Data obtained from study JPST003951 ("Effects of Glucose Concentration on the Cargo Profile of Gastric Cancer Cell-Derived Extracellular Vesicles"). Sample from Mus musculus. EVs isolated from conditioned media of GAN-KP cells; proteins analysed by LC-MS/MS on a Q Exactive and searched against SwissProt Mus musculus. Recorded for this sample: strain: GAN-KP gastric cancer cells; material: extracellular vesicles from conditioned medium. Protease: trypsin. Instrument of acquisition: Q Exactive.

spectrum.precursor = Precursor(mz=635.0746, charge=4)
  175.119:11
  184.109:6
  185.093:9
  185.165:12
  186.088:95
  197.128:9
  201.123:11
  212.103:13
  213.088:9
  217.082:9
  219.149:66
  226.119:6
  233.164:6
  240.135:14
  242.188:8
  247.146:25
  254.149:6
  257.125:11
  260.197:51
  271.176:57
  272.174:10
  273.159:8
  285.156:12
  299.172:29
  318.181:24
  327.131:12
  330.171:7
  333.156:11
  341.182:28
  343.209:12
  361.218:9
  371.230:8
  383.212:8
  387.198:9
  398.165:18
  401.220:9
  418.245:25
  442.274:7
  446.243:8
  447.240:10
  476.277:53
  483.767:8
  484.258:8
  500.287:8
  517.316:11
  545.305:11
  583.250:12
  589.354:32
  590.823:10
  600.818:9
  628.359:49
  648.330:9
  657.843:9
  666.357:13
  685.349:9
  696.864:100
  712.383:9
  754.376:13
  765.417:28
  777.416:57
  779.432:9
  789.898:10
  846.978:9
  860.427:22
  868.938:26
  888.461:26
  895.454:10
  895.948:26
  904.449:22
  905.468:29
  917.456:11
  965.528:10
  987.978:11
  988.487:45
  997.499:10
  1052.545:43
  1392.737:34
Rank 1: GAGLFVGQAGTADPDKFQGMISELK - 0.99
Elemental formula: C112H177N29O36S | Monoisotopic mass: 2536.2632 Da | Explained intensity: 73% | Bonds covered: 17 of 24 | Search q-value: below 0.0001
Matched peaks:
ion	m/z
int. DP-CO	185.093
b3	186.088
int. IS	201.123
int. DP	213.088
int. SE	217.082
int. FV-CO	219.149
y2-H2O	242.188
int. FV	247.146
int. GQA	257.125
y2	260.197
a4	271.176
int. VGQ	285.156
b4	299.172
int. GLF	318.181
int. FQG	333.156
int. PDK	341.182
y3-H2O	371.230
a5	418.245
b5	446.243
y4	476.277
a6	517.316
b6	545.305
y5	589.354
y10++	590.823
y11++	648.330
y12++	696.864
b8-H2O	712.383
y13++	754.376
y7	777.416
y14++	789.898
y16-NH3++	860.427
y16++	868.938
y8-NH3	888.461
y17-H2O++	895.454
y17-NH3++	895.948
y17++	904.449
y8	905.468
y19-H2O++	987.978
y19-NH3++	988.487
y9	1052.545
y12	1392.737